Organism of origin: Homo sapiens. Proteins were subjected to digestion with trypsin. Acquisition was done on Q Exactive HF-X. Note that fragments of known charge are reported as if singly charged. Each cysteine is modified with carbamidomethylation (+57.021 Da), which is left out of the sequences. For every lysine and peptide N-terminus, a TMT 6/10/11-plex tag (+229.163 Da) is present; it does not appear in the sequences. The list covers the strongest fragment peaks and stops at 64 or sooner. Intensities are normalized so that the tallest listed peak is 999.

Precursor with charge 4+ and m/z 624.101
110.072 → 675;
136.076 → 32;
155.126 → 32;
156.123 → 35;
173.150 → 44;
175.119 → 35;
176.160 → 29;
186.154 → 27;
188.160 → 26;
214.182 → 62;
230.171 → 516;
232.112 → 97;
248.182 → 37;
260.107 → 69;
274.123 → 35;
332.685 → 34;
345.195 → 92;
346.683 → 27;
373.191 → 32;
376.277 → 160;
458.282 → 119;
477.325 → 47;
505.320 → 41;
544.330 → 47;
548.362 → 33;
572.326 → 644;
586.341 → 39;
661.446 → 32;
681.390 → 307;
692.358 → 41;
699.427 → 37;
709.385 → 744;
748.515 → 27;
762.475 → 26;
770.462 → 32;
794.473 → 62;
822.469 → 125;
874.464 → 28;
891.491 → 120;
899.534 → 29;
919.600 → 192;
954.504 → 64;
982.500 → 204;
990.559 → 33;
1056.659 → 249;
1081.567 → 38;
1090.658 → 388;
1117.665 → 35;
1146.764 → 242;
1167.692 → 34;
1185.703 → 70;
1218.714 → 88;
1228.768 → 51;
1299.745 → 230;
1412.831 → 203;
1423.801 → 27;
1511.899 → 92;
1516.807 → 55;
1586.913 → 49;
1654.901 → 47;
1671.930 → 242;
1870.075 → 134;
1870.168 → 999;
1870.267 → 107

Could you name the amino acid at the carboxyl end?
Lysine (K).

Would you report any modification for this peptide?
None to report.

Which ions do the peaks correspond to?
709.385,b4
110.072,imm. H
572.326,b3
230.171,intact tag
681.390,a4
1056.659,y5
1671.930,y10
1299.745,y7
982.500,b6
1412.831,y8
919.600,y4
376.277,y1
822.469,b5
458.282,b2
232.112,int. CV-28
345.195,b1
1511.899,y9
1185.703,y6
260.107,int. CV
954.504,a6
794.473,a5
1654.901,y10-17
544.330,a3
505.320,y2
692.358,b4-17
1081.567,b7
274.123,int. IC
1167.692,y6-18
373.191,int. ICV
346.683,b4-17^2+

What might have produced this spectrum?
DLNHICVINEHGKEK [0.99]

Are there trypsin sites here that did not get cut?
1 missed: after K13.